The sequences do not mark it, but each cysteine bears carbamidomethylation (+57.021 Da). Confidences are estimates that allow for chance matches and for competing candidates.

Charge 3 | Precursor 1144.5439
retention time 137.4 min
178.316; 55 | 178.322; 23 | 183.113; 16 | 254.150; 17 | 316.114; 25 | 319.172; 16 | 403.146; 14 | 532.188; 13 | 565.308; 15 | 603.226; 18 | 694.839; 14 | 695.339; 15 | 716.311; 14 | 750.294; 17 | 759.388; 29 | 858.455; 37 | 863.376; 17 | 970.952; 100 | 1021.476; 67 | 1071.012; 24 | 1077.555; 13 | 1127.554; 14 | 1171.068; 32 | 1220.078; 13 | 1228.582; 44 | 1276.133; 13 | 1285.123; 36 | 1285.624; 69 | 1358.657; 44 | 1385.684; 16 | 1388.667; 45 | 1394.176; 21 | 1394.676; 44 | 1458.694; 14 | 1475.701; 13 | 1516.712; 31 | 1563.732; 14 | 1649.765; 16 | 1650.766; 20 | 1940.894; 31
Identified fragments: 183.113 b2-H2O, 254.150 b3-H2O, 316.114 int AED, 319.172 y3, 403.146 int SAED, 565.308 y5, 694.839 y13 2+, 695.339 y13 2+ isotope, 716.311 b7, 759.388 y7, 858.455 y8, 863.376 b8, 970.952 y19 2+, 1021.476 y20 2+, 1071.012 b21 2+, 1127.554 y22 2+, 1171.068 y23 2+, 1220.078 y24-NH3 2+, 1228.582 y24 2+, 1285.123 y25 2+, 1285.624 y25 2+ isotope, 1358.657 y26 2+, 1388.667 y13, 1394.176 y27 2+, 1394.676 y27 2+ isotope, 1458.694 y28 2+, 1475.701 y14, 1649.765 y16, 1650.766 y32-H2O 2+, 1940.894 y19
Putative peptide: ISAEDEAFIDSLVTPGHSSSPGFNDVGHFVSGR
Probability: 99%
PTMs: none
Chemical formula: C150H223N41O52
Precursor mass error: +1.0 ppm
Bonds covered: 17 of 32

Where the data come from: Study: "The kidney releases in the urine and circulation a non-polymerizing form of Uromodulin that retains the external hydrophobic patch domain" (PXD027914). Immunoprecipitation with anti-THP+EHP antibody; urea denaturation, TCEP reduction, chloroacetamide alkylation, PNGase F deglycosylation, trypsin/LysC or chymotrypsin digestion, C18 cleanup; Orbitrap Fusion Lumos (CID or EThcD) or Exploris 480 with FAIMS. Conditions of this sample: organism: Homo sapiens; method: Orbitrap Fusion Lumos, trypsin digest, EThcD. Proteins were proteolysed with trypsin. The fragmentation method was HCD.